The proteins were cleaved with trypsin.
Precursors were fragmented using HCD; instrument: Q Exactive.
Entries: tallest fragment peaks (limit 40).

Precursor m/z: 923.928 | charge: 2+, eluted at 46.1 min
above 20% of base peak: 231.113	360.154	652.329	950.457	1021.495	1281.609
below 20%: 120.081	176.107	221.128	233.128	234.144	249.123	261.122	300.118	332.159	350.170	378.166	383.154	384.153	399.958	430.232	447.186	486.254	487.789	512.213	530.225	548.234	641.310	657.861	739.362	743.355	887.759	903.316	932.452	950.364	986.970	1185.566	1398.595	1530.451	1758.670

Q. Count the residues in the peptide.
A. 17 residues long.

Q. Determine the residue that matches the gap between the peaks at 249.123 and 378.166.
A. Gap: 129.043 | Match: glutamate (E) | Residue mass: 129.043

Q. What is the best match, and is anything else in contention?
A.
  FTESTPYAPNSPYSASK (0.99)

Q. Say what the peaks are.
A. 120.081 imm F; 221.128 a2; 231.113 b2-H2O; 233.128 internal PY-CO; 234.144 y2; 249.123 b2; 261.122 internal PY; 332.159 internal PYA; 350.170 a3; 360.154 b3-H2O; 378.166 b3; 447.186 b4-H2O; 548.234 b5-H2O; 641.310 y12(2+); 652.329 y6; 739.362 y7; 932.452 y9-H2O; 950.457 y9; 1021.495 y10; 1281.609 y12

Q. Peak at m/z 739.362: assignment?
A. m/z 739.362 is assigned as y7, that is, the last 7 residues (SPYSASK), charge 1+.

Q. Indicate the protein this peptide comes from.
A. dTDP-glucose 4,6-dehydratase (THSYN_05910, A0A2K8U4M2), residues 147 to 163.

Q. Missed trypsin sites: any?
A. None present.

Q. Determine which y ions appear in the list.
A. y2, y6, y7, y9, y10 and y12.